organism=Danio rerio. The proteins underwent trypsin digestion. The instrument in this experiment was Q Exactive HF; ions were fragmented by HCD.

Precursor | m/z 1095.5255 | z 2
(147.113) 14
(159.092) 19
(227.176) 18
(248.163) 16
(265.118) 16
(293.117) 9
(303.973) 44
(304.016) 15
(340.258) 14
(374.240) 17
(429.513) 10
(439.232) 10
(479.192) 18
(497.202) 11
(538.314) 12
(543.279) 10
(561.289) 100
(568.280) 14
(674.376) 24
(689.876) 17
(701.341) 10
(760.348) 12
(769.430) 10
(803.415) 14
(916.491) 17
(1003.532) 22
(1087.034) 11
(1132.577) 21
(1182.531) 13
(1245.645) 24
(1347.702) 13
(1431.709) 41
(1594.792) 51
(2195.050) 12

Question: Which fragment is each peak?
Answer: 147.113: y(1) +K, 248.163: y(2) +T, 561.289: y(5) +PTD, 674.376: y(6) +L, 803.415: y(7) +E, 916.491: y(8) +I, 1003.532: y(9) +S, 1132.577: y(10) +E, 1245.645: y(11) +I, 1431.709: y(13) +GE, 1594.792: y(14) +Y, 293.117: b(2) +EY, 497.202: b(4) +FG, 543.279: y(5)-H2O, 479.192: b(4)-H2O, 265.118: a(2), 1087.034: precursor-NH3²⁺

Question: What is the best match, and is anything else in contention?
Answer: EYFGVYGEIESIELPTDTK
Chance of being right: 0.99